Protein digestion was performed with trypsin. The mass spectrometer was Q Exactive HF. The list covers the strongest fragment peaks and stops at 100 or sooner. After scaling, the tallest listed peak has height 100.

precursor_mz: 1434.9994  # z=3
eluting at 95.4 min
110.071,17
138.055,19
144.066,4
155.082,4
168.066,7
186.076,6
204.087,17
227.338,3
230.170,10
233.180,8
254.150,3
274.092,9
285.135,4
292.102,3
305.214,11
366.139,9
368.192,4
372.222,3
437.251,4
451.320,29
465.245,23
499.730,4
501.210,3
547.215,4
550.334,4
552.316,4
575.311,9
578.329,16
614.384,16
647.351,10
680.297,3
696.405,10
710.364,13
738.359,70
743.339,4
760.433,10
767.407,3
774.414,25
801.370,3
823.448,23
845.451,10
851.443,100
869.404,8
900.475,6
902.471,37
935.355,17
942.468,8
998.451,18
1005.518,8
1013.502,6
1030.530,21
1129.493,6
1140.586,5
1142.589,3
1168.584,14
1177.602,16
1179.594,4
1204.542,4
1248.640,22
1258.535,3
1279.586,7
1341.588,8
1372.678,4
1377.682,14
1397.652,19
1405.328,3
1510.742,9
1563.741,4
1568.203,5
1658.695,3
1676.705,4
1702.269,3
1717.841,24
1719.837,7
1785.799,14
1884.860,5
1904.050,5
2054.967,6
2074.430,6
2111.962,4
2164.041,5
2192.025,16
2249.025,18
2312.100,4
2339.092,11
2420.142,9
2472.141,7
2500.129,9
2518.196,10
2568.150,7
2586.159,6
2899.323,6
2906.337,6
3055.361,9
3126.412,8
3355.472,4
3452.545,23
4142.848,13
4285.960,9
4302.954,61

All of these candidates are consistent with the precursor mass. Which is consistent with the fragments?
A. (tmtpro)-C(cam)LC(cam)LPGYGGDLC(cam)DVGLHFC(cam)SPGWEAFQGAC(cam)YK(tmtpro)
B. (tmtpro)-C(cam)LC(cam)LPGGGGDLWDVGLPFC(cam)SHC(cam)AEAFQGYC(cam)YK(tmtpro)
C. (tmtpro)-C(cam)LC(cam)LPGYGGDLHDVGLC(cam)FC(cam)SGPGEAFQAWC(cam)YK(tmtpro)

Candidate A. Looking at matched b and y ions, we get 33 for A, 11 for B and 22 for C.

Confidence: 0.99
Fragment annotation:
451.320 → y1
614.384 → y2
774.414 → y3
845.451 → y4
902.471 → y5
1030.530 → y6
1177.602 → y7
1248.640 → y8
1377.682 → y9
1717.841 → y12
2111.962 → y15
2249.025 → y16
2518.196 → y19
2906.337 → y22
1568.203 → y25^2+
3355.472 → y27
3452.545 → y28
465.245 → b1
578.329 → b2
738.359 → b3
851.443 → b4
1005.518 → b6
1168.584 → b7
1397.652 → b10
1510.742 → b11
1785.799 → b13
1884.860 → b14
2054.967 → b16
2192.025 → b17
2339.092 → b18
2586.159 → b20
3055.361 → b24
3126.412 → b25
1013.502 → y6-17
2568.150 → b20-18
437.251 → a1
550.334 → a2
710.364 → a3
823.448 → a4
1140.586 → a7
2164.041 → a17
155.082 → internal-PG
285.135 → internal-HF
547.215 → internal-PGYGGD
110.071 → Imm-H
305.214 → intact tag